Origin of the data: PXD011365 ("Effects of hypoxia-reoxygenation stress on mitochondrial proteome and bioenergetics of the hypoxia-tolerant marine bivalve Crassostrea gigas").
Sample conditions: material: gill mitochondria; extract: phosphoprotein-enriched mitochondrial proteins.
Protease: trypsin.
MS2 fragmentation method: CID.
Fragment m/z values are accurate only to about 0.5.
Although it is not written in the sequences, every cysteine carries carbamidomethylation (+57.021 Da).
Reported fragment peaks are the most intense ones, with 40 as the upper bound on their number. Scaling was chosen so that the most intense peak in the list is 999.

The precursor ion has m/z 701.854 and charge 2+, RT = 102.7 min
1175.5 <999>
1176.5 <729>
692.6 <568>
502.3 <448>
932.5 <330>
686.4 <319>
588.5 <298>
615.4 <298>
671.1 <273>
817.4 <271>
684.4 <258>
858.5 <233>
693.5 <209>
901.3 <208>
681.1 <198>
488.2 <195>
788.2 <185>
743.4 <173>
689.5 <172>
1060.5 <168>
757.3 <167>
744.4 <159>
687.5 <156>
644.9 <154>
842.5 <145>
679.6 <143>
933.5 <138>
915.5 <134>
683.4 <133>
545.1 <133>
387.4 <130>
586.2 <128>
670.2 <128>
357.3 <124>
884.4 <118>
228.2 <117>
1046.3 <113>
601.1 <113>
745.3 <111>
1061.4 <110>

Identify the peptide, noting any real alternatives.
NIDQDMALDIVR
ID confidence: 0.99

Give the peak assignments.
387.4 is y3 | 502.3 is y4 | 615.4 is y5 | 686.4 is y6 | 817.4 is y7 | 932.5 is y8 | 1060.5 is y9 | 1175.5 is y10 | 644.9 is y11++ | 228.2 is b2 | 586.2 is b5 | 788.2 is b7 | 901.3 is b8 | 915.5 is y8-NH3 | 884.4 is b8-NH3 | 692.6 is precursor-H2O++ | 687.5 is y6 iso1 | 933.5 is y8 iso1 | 1061.4 is y9 iso1 | 1176.5 is y10 iso1

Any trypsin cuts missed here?
Missed sites: 0.

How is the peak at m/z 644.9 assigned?
The annotation at m/z 644.9 is y11++, which stands for the last 11 residues (IDQDMALDIVR), charge 2+.